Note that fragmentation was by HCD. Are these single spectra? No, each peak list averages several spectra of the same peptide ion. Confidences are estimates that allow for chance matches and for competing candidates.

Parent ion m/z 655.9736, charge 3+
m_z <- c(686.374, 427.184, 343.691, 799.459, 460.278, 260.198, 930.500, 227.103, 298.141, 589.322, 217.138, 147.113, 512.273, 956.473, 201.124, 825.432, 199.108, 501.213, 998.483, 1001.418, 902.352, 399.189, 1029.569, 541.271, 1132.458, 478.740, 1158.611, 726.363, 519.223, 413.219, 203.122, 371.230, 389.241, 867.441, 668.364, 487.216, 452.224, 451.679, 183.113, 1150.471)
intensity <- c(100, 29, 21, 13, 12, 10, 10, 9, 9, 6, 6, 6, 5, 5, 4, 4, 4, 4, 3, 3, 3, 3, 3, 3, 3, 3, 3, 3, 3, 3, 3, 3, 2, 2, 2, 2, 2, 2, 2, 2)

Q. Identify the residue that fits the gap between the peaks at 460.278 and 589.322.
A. With a residue mass of 129.043, glutamate (E) matches the gap of 129.044.

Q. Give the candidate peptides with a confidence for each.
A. DM[+15.9949]KHT[+79.9663]VEVMIPEAEIK
Reliability: 95%
Alternatives: n/a

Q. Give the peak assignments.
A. y1 at 147.113 | int(PE-CO) at 199.108 | int(PE) at 227.103 | y2 at 260.198 | int(PEA) at 298.141 | y6^2 at 343.691 | y3-H2O at 371.230 | y3 at 389.241 | int(PEAE) at 427.184 | y4 at 460.278 | y5 at 589.322 | y6-H2O at 668.364 | y6 at 686.374 | y7 at 799.459 | y8 at 930.500 | y9 at 1029.569 | y10 at 1158.611

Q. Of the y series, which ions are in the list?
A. y1, y2, y3, y4, y5, y6, y7, y8, y9 and y10.